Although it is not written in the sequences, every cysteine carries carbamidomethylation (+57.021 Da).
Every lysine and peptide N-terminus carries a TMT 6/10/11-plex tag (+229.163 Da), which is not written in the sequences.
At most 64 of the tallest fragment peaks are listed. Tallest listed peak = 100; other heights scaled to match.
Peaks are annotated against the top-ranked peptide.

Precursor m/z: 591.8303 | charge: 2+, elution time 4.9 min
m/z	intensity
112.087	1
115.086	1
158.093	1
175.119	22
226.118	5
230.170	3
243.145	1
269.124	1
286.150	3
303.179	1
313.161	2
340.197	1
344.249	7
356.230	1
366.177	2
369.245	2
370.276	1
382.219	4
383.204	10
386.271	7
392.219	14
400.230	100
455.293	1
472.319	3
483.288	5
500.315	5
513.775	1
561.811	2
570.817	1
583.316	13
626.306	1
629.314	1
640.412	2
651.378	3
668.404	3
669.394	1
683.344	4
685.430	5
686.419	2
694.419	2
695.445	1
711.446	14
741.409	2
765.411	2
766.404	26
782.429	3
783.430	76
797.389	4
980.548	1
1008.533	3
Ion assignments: 175.119 (y(1) +R), 303.179 (y(2) +Q), 400.230 (y(3) +P), 683.344 (y(6) +PAD), 797.389 (y(7) +N), 386.271 (b(1) +R), 500.315 (b(2) +N), 668.404 (b(4) +PA), 783.430 (b(5) +D), 392.219 (b(5)^2), 1008.533 (b(7) +PQ), 158.093 (y(1)-17), 286.150 (y(2)-17), 382.219 (y(3)-18), 383.204 (y(3)-17), 483.288 (b(2)-17), 651.378 (b(4)-17), 766.404 (b(5)-17), 472.319 (a(2)), 640.412 (a(4)), 980.548 (a(7)), 583.316 (parent-17^2), 226.118 (internal PQ), 112.087 (imm. R-17), 230.170 (cleaved tag)
Candidates, best first:
#1 RNPADPQR [firm]
Modified residues: only the fixed ones
Error: -0.6 ppm
Backbone bonds with an ion: 6 of 7
Source protein: EGF-containing fibulin-like extracellular matrix protein 1 (EFEMP1, Q12805)
Residues whose order the peaks leave open: P3-A4

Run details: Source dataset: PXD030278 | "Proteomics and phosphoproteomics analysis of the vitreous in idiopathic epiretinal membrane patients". Sample organism: Homo sapiens. Conditions of this sample: material: vitreous humor. Proteolytic enzyme: trypsin. Which instrument and fragmentation? Orbitrap Exploris 480 and HCD.